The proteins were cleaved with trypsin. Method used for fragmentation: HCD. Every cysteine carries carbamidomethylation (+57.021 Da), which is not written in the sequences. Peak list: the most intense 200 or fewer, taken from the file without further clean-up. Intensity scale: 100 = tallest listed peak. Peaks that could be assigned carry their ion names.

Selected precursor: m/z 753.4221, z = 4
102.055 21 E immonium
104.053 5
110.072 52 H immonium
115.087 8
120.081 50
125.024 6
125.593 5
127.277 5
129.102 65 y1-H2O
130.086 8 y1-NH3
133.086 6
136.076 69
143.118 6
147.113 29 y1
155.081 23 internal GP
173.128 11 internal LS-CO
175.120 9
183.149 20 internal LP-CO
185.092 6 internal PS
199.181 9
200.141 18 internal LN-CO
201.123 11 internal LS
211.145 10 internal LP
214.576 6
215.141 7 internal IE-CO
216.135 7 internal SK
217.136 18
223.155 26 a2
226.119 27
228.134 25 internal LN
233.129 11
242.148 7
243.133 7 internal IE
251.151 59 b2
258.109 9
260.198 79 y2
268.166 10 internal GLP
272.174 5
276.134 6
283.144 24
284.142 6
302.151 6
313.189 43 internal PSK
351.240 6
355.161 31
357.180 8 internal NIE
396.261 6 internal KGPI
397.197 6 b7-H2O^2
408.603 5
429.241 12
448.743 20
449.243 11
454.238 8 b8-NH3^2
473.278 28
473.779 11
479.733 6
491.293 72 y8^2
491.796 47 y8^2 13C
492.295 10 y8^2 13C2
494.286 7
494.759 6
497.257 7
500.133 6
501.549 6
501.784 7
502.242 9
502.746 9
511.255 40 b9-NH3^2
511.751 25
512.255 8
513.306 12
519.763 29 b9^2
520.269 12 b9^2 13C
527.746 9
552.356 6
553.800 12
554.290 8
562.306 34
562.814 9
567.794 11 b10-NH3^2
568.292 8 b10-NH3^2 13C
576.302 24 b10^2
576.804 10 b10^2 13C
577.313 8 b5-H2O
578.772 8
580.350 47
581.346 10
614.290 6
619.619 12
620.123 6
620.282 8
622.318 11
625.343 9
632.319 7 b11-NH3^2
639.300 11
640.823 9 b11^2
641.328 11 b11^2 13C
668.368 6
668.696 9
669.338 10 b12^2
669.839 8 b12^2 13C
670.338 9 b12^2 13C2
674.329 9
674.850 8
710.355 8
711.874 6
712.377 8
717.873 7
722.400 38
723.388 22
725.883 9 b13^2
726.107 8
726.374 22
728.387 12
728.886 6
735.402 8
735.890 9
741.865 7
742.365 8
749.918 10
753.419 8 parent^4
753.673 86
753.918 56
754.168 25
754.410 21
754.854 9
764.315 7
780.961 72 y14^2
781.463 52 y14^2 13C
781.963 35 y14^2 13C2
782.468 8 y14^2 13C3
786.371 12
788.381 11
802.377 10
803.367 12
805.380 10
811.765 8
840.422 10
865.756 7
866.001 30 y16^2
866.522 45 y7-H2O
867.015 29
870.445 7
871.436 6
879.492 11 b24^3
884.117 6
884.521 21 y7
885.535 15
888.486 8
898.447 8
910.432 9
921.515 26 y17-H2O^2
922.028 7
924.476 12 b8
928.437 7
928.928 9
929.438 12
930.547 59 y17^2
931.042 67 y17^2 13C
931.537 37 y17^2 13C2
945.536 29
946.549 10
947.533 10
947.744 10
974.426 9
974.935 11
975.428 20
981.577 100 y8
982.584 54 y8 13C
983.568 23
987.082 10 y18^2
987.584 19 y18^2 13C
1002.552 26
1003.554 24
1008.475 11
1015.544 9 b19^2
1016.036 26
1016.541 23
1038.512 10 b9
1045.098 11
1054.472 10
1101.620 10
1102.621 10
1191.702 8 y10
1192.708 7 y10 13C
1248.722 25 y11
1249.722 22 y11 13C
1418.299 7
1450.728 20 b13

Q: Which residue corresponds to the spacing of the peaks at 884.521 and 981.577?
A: A residue mass of 97.053, that of proline (P), matches the observed gap of 97.056.

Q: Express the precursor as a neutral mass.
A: From (m/z − 1.00728) × 4 we get 3009.659 Da.

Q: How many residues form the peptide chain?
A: It has 27 residues.

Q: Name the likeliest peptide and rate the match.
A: HLSKEESLNIEGLPSKGPIPPWLLDIK (confidence 99%)

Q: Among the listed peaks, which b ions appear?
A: b2, b8, b9, b10, b11, b12, b13, b19 and b24.